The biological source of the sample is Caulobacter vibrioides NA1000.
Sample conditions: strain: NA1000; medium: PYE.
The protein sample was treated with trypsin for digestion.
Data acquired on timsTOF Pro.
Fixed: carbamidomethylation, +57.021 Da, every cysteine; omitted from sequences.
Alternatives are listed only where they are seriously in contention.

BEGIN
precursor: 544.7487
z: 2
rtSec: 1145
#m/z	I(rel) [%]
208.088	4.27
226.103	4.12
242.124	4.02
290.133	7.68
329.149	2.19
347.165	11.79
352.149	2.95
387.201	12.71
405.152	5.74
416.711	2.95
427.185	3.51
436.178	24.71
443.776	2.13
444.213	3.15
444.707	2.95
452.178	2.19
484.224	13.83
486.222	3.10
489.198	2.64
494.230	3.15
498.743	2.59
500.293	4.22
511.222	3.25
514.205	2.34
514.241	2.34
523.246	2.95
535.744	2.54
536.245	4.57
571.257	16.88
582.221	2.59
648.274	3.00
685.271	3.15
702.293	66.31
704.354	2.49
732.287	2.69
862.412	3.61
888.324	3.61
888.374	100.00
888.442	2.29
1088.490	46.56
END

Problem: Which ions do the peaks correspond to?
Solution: y3 = 347.165 | y4 = 484.224 | y5 = 571.257 | y6 = 702.293 | y7 = 888.374 | y8++ = 494.230 | b3 = 387.201 | y6-NH3 = 685.271 | y7-NH3++ = 436.178 | parent-H2O++ = 535.744 | parent = 1088.490

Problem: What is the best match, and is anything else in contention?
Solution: TVWMSHGDR (confident, 99%)

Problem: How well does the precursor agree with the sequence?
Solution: That is an error of -3.7 ppm, since the calculated m/z is 544.7507.

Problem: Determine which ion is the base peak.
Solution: That's y7 at m/z 888.374, in other words the last 7 residues (WMSHGDR), charge 1+.